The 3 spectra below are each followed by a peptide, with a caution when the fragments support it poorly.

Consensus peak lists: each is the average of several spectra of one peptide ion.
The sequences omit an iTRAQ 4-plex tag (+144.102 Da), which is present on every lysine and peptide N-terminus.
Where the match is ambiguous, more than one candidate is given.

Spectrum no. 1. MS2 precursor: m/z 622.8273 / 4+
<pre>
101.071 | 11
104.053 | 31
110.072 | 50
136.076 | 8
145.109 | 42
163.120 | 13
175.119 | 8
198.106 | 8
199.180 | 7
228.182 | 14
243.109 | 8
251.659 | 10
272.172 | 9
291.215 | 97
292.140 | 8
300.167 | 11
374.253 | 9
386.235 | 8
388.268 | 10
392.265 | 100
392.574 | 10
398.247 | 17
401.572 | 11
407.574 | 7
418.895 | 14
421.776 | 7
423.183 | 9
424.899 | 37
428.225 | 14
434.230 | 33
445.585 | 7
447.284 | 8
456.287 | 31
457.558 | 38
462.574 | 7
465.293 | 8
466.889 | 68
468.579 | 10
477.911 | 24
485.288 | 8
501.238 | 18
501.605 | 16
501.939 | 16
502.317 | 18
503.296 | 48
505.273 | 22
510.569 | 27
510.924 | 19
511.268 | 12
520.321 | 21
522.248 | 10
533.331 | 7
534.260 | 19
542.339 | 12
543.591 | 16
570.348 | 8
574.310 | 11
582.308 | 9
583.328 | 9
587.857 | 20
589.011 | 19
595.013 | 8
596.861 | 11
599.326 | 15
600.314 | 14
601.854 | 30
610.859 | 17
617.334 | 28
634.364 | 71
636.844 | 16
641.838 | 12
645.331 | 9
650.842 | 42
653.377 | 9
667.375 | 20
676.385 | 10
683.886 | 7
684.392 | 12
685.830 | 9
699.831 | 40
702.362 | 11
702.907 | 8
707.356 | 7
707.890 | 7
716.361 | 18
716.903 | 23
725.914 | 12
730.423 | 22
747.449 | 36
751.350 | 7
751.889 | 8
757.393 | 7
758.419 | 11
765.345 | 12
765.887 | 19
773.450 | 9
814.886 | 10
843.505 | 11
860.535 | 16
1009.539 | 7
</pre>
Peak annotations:
101.07: immonium Q
104.05: immonium M
110.07: immonium H
145.11: tag ion
243.11: internal-NQ
251.66: y_3-H2O²⁺
291.22: y_1
292.14: internal-PGH
374.25: y_2-H2O
392.27: y_2
421.78: b_5-H3PO4²⁺
423.18: internal-PGHM
466.89: b_9³⁺
502.32: y_3-H2O
503.30: y_3-NH3
505.27: b_6-H3PO4²⁺
510.57: b_10³⁺
520.32: y_3
522.25: internal-PGHMV
543.59: b_11³⁺
570.35: b_4-H3PO4
582.31: b_8-H3PO4²⁺
617.33: y_4-NH3
634.36: y_4
650.84: b_9-H3PO4²⁺
699.83: b_9²⁺
716.36: b_10-H3PO4²⁺
730.42: y_5-NH3
747.45: y_5
765.35: b_10²⁺
814.89: b_11²⁺
843.51: y_6-NH3
860.54: y_6
1009.54: b_6-H3PO4
Top hit: RISS(+79.97)KS(+79.97)PGHMVILNQTK [55%] / RIS(+79.97)SKS(+79.97)PGHMVILNQTK [40%]
Too few site-determining ions to place the modification firmly.
Protein: SAFB-like transcription modulator (Sltm, Q8CH25)

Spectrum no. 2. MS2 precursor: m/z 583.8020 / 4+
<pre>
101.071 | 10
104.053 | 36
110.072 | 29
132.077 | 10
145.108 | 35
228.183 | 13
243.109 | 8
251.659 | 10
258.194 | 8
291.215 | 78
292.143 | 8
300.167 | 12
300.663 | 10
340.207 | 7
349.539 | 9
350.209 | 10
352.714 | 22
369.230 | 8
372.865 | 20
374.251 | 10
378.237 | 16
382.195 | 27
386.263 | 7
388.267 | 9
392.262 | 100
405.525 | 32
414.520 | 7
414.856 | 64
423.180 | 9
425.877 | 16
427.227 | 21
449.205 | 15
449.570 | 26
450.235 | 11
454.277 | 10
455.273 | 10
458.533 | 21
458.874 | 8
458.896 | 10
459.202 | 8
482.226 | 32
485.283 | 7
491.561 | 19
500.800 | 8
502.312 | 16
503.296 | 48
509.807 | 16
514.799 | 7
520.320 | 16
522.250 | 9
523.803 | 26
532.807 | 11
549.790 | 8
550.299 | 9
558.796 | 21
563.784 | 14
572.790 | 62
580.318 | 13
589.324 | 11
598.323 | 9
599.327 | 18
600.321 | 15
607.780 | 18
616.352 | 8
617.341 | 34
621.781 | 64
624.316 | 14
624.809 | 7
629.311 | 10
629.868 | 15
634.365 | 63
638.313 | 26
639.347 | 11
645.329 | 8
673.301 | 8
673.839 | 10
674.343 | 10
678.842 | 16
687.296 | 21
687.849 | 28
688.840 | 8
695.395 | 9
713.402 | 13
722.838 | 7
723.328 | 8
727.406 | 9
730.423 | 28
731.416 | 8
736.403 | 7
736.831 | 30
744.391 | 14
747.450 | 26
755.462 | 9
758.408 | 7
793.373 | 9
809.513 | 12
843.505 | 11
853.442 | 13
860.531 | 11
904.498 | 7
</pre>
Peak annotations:
101.07: immonium Q
104.05: immonium M
110.07: immonium H
145.11: tag ion
243.11: internal-NQ
251.66: y_3-H2O²⁺
258.19: b_1
291.22: y_1
292.14: internal-PGH
374.25: y_2-H2O
392.26: y_2
414.86: b_8³⁺
423.18: internal-PGHM
427.23: b_5-H3PO4²⁺
458.53: b_9³⁺
458.87: b_9³⁺ 13C
459.20: b_9³⁺ 13C2
491.56: b_10³⁺
502.31: y_3-H2O
503.30: y_3-NH3
520.32: y_3
522.25: internal-PGHMV
572.79: b_8-H3PO4²⁺
616.35: y_4-H2O
617.34: y_4-NH3
621.78: b_8²⁺
634.37: y_4
638.31: b_9-H3PO4²⁺
687.30: b_9²⁺
687.85: b_10-H3PO4²⁺
730.42: y_5-NH3
731.42: y_5-NH3 13C
736.83: b_10²⁺
744.39: b_11-H3PO4²⁺
747.45: y_5
793.37: b_11²⁺
843.51: y_6-NH3
853.44: b_5-H3PO4
860.53: y_6
Top hit: IS(+79.97)SKS(+79.97)PGHMVILNQTK [50%] / ISS(+79.97)KS(+79.97)PGHMVILNQTK [35%] / IS(+79.97)S(+79.97)KSPGHMVILNQTK [10%]
Too few site-determining ions to place the modification firmly.
Protein: SAFB-like transcription modulator (Sltm, Q8CH25)

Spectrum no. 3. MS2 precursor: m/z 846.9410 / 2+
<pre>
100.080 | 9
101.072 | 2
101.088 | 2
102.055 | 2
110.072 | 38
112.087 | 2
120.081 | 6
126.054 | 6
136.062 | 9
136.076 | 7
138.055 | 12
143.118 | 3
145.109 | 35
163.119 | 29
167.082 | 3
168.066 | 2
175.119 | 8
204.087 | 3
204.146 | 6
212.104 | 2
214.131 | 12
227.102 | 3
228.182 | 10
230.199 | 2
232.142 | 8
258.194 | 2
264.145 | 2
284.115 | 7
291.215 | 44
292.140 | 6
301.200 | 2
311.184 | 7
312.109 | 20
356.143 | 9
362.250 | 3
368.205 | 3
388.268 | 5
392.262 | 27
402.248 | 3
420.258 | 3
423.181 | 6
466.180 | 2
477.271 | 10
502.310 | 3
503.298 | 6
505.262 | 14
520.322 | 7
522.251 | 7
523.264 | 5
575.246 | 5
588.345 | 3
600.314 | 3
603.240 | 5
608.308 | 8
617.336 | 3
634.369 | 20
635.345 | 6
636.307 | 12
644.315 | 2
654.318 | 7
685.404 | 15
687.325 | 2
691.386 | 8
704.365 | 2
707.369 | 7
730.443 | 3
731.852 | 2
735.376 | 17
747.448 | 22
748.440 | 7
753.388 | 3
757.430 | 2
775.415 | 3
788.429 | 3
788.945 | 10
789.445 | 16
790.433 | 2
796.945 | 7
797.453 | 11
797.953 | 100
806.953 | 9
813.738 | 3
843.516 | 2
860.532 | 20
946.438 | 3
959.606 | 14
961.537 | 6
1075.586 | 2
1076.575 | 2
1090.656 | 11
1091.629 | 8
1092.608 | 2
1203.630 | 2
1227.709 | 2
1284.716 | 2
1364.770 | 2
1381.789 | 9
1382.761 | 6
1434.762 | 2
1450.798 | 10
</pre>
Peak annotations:
101.07: immonium Q
110.07: immonium H
145.11: tag ion
284.12: a_1
291.22: y_1
292.14: internal-PGH
311.18: b_2-H3PO4
312.11: b_1
368.21: b_3-H3PO4
392.26: y_2
423.18: internal-PGHM
466.18: b_3
502.31: y_3-H2O
503.30: y_3-NH3
505.26: b_4-H3PO4
520.32: y_3
522.25: internal-PGHMV
575.25: a_4
603.24: b_4
617.34: y_4-NH3
634.37: y_4
636.31: b_5-H3PO4
691.39: y_11²⁺
735.38: b_6-H3PO4
747.45: y_5
748.44: y_5 13C
797.95: precursor-H3PO4²⁺
843.52: y_6-NH3
860.53: y_6
946.44: b_7
959.61: y_7
961.54: b_8-H3PO4
1075.59: b_9-H3PO4
1076.58: b_9-H3PO4 13C
1090.66: y_8
1203.63: b_10-H3PO4
1227.71: y_9
1284.72: y_10
1364.77: y_11-NH3
1381.79: y_11
Top hit: S(+79.97)PGHMVILNQTK [99%]
Modifications: phosphorylation on S1; Bonds covered: 11 of 11; Protein: SAFB-like transcription modulator (Sltm, Q8CH25)

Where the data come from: The sample comes from Mus musculus. Peptide fragmentation: HCD.